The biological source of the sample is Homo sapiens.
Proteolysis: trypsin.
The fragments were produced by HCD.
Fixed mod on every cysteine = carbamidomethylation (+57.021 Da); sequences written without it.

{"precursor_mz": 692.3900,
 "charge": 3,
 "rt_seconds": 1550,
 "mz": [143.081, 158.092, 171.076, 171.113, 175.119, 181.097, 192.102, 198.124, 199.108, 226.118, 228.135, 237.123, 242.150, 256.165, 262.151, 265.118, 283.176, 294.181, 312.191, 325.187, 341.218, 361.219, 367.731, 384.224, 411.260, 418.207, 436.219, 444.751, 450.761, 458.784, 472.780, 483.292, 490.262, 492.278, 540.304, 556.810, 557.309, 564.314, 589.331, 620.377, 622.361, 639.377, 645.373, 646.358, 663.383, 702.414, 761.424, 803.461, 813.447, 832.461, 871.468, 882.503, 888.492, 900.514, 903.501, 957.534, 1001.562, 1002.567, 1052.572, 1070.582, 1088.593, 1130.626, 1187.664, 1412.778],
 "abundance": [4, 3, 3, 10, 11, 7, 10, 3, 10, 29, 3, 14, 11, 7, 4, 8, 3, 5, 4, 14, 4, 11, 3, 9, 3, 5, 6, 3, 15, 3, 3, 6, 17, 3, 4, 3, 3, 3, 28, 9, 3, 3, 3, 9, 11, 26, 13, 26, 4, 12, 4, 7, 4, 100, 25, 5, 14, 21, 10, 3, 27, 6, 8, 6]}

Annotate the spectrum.
175.119 = y1 +R; 262.151 = y2 +S; 361.219 = y3 +V; 490.262 = y4 +E; 589.331 = y5 +V; 702.414 = y6 +L; 803.461 = y7 +T; 900.514 = y8 +P; 450.761 = y8++; 1001.562 = y9 +T; 1088.593 = y10 +S; 1187.664 = y11 +V; 1412.778 = y13 +PQ; 436.219 = b3 +(carb)-YTK; 564.314 = b4 +K; 663.383 = b5 +V; 888.492 = b7 +PQ; 444.751 = b7++; 158.092 = y1-NH3; 237.123 = y4-NH3++; 882.503 = y8-H2O; 492.278 = y9-H2O++; 1070.582 = y10-H2O; 418.207 = b3-H2O; 645.373 = b5-H2O; 646.358 = b5-NH3; 871.468 = b7-NH3; 171.113 = int TP-CO; 181.097 = int TP-H2O; 198.124 = int PQ-CO; 199.108 = int TP; 226.118 = int PQ; 228.135 = int QV; 294.181 = int PTL-H2O; 312.191 = int PTL; 325.187 = int VPQ; 411.260 = int PTLV; 540.304 = int PTLVE

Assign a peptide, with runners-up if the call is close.
(carb)-YTKKVPQVSTPTLVEVSR (prob. 0.95)

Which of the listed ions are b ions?
b3, b4, b5 and b7.

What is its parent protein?
Albumin (ALB, P02768), residues 435 to 452.